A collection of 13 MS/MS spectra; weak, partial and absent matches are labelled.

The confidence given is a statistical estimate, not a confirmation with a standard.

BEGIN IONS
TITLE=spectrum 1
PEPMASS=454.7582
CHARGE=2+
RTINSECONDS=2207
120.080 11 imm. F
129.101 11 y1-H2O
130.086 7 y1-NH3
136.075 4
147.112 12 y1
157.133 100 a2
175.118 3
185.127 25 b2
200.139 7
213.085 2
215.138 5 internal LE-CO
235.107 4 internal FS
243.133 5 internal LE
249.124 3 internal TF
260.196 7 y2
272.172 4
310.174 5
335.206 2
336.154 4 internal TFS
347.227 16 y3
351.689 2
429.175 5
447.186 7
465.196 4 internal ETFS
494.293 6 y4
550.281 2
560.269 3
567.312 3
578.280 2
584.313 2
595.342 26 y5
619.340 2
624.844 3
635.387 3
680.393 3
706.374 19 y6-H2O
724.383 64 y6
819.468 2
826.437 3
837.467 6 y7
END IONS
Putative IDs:
1) ALETFSLK [99%]
Formula: C42H69N9O13 | Calculated mass: 907.5015 Da | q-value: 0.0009 | Observed mass: 907.502 Da

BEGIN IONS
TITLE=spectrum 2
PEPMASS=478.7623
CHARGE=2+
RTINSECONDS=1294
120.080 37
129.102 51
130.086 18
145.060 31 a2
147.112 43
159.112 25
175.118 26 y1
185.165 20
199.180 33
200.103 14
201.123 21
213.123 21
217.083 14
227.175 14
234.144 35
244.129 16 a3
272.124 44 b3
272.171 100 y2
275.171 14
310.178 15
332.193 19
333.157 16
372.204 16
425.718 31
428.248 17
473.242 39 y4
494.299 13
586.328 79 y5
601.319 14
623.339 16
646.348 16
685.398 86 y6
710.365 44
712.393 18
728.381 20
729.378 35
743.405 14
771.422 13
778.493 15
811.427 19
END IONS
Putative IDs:
1) DGVVLSNPR [99%]
Formula: C40H69N13O14 | Calculated mass: 955.5087 Da | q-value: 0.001 | Observed mass: 955.510 Da

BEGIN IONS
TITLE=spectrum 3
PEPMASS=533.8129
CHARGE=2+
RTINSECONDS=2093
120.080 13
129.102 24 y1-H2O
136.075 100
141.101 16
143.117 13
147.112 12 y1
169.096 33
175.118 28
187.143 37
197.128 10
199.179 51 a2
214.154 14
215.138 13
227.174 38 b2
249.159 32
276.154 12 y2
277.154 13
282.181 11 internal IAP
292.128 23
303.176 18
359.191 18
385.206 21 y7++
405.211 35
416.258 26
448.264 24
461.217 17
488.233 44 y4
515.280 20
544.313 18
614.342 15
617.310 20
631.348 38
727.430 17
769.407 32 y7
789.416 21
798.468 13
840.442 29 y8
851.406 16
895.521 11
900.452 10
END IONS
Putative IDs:
1) IIAPAIPDEK [99%]
Formula: C49H83N11O15 | Calculated mass: 1065.6070 Da | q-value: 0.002 | Observed mass: 1065.611 Da

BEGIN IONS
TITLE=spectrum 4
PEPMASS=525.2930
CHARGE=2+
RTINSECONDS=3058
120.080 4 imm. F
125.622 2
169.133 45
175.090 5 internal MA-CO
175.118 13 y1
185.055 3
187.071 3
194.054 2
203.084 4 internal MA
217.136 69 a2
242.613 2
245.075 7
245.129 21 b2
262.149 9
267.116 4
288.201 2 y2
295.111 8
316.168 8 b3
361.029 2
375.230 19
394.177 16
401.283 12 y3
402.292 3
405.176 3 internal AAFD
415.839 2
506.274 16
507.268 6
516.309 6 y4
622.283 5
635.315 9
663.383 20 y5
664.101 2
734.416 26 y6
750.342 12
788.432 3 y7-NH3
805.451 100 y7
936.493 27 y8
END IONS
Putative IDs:
1) IMAAFDIIR [99%]
Formula: C48H80N12O12S | Calculated mass: 1048.5739 Da | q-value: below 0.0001 | Observed mass: 1048.571 Da

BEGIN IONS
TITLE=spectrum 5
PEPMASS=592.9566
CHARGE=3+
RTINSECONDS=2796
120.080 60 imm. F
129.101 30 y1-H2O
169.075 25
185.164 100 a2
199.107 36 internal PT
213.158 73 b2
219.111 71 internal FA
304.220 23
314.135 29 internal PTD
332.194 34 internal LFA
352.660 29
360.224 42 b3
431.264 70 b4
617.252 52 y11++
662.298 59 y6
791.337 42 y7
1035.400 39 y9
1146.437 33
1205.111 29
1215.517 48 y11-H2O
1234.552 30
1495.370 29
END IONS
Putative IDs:
1) VLFAIPTDEEDEAAEK [90%]
Formula: C78H121N17O30 | Calculated mass: 1775.8465 Da | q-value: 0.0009 | Observed mass: 1775.848 Da

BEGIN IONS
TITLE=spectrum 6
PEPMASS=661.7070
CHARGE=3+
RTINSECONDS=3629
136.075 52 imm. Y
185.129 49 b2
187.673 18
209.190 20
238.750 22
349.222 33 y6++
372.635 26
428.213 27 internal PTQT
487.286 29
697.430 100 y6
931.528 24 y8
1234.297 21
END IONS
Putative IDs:
1) LAVPTQTPLMYAPILQAR [60%]
Observed mass: 1982.099 Da

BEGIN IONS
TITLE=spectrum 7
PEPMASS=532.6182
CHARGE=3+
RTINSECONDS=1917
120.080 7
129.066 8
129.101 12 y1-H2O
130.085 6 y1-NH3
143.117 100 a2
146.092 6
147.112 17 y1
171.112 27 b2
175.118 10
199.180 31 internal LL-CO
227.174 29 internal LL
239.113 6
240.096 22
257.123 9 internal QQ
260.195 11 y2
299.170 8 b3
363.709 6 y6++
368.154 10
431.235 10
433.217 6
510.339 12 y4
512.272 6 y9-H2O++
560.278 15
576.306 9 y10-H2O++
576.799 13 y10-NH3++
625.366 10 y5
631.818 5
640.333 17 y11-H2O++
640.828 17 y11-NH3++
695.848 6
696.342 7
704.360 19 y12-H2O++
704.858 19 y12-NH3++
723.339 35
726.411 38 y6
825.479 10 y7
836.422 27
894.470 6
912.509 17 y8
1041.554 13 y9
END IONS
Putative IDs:
1) GLQQQESVTDHLLK [99%]
Formula: C68H114N20O24 | Calculated mass: 1594.8315 Da | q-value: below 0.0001 | Observed mass: 1594.833 Da

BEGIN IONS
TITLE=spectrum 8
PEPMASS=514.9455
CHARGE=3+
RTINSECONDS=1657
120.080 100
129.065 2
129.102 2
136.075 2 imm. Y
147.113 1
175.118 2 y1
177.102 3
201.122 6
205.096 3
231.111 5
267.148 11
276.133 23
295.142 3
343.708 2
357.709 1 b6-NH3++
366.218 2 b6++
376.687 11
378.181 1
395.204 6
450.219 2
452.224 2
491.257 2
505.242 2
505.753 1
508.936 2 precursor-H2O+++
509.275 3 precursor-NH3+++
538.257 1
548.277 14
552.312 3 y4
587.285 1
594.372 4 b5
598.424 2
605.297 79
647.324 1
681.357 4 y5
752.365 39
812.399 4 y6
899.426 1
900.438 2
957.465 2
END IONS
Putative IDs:
1) QVRPIHMETYIR [90%]
Formula: C68H111N21O18S | Calculated mass: 1541.8137 Da | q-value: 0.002 | Observed mass: 1541.815 Da

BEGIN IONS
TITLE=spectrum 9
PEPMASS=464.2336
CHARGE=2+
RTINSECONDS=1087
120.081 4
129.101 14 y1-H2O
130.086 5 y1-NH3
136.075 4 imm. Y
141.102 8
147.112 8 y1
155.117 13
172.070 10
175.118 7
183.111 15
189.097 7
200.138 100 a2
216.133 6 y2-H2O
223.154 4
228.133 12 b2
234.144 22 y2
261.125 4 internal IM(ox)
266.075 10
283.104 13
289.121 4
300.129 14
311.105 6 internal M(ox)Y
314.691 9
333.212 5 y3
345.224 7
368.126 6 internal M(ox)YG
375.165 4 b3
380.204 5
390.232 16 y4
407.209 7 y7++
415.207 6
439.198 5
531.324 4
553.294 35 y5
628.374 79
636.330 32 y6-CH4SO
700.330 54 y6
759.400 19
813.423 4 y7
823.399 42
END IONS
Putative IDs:
1) NIM(ox)YGVSK [99%]
Formula: C40H66N10O13S | Calculated mass: 926.4532 Da | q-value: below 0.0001 | Observed mass: 926.453 Da

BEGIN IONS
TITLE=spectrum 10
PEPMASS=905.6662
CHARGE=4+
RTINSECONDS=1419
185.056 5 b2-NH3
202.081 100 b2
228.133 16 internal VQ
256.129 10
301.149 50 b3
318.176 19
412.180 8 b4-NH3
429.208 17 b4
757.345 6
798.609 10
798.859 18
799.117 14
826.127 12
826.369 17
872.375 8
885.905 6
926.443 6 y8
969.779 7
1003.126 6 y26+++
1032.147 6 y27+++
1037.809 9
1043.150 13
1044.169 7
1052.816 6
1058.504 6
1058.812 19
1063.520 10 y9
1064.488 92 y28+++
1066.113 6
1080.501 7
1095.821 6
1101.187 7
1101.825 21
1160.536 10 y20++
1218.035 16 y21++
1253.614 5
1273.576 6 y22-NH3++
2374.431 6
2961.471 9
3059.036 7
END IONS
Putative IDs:
1) SNVQPSTSQQQDSAYTKEEM(ox)TTVHNTYSVNTK [90%]
Formula: C149H235N43O60S | Calculated mass: 3618.6380 Da | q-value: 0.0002 | Observed mass: 3618.636 Da

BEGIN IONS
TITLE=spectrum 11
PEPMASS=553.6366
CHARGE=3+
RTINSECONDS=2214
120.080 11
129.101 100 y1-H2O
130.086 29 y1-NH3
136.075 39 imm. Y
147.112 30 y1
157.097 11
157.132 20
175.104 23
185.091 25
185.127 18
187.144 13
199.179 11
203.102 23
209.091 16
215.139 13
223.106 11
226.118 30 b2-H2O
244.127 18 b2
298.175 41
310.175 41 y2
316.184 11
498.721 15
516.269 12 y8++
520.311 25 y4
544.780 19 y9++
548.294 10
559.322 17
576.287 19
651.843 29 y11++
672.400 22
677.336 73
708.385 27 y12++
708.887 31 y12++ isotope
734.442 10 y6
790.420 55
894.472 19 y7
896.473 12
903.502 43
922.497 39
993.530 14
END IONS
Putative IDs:
1) DKLTLGHC(cam)TLPIYK [99%]
Formula: C75H123N19O21S | Calculated mass: 1657.8862 Da | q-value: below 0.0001 | Observed mass: 1657.888 Da

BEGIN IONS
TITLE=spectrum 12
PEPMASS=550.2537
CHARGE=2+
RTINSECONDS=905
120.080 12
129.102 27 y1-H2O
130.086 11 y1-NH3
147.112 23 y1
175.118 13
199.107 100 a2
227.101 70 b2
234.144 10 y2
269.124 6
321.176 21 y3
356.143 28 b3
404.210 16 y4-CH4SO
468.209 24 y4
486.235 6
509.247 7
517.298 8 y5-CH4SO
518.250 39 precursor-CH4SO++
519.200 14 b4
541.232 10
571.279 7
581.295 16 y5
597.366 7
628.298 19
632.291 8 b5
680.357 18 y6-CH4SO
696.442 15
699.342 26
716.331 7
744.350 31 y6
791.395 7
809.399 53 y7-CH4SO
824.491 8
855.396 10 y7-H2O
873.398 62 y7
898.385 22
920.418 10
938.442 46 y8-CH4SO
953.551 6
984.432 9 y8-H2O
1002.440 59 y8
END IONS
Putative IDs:
1) PEEYIM(ox)SSK [99%]
Formula: C47H74N10O18S | Calculated mass: 1098.4903 Da | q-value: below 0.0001 | Observed mass: 1098.493 Da

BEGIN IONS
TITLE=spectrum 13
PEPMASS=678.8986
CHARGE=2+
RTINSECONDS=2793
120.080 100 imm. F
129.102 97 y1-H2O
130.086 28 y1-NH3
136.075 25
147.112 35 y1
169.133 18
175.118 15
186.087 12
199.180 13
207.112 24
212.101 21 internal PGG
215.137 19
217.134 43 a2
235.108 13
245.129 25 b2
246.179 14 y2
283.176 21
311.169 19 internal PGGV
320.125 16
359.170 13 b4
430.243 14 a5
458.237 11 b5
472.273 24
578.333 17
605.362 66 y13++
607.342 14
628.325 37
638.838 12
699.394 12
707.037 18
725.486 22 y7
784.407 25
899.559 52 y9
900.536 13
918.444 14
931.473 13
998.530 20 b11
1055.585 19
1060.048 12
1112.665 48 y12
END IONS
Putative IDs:
1) FPGGVSSPGVLIVK [99%]
Formula: C64H105N15O17 | Calculated mass: 1355.7813 Da | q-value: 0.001 | Observed mass: 1355.783 Da

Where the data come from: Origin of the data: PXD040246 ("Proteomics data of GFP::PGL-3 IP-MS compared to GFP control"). Sample organism: Caenorhabditis elegans. Recorded for this sample: material: embryos; treatment: heat stress (26 °C); extract: GFP-Trap immunoprecipitation. Proteolytic enzyme: trypsin. Mass spectrometer: Orbitrap Exploris 480. Fragmentation method: HCD.